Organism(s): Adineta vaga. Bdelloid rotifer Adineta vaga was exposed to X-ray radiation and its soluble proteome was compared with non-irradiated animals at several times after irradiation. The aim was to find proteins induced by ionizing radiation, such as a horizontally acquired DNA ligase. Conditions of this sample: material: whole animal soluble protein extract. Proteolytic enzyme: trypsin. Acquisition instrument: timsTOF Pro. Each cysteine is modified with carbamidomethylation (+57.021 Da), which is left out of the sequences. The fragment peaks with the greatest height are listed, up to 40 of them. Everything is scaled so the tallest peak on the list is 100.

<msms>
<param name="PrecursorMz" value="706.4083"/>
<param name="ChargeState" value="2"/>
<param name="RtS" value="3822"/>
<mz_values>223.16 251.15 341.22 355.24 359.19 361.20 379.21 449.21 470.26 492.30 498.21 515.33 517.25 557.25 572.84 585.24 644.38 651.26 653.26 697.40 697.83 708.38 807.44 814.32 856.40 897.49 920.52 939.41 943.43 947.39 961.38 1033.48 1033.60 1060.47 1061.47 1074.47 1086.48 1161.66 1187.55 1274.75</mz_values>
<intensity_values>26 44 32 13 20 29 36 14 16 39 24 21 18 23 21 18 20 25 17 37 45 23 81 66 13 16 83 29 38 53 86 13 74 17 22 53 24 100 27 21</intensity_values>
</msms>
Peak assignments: {"y4": 515.33, "y5 +E": 644.38, "y6 +Y": 807.44, "y7 +I": 920.52, "y8 +I": 1033.60, "y9 +Q": 1161.66, "y10 +L": 1274.75, "b2 +HL": 251.15, "b3 +Q": 379.21, "b4 +I": 492.30, "b7 +IYE": 897.49, "b3-18": 361.20, "a2": 223.16, "precursor-18^2": 697.40, "internal INL": 341.22, "internal LQI": 355.24, "internal EINL": 470.26}
Sequence: HLQIIYEINLR
Confidence: very high
PTMs: none
Elemental formula: C65H106N18O17
Calculated monoisotopic mass: 1410.7983 Da
Precursor error: +2.6 ppm
Share of listed intensity explained: 50%
Observed mass: 1410.802 Da
Stretches of unproven order: I8-R11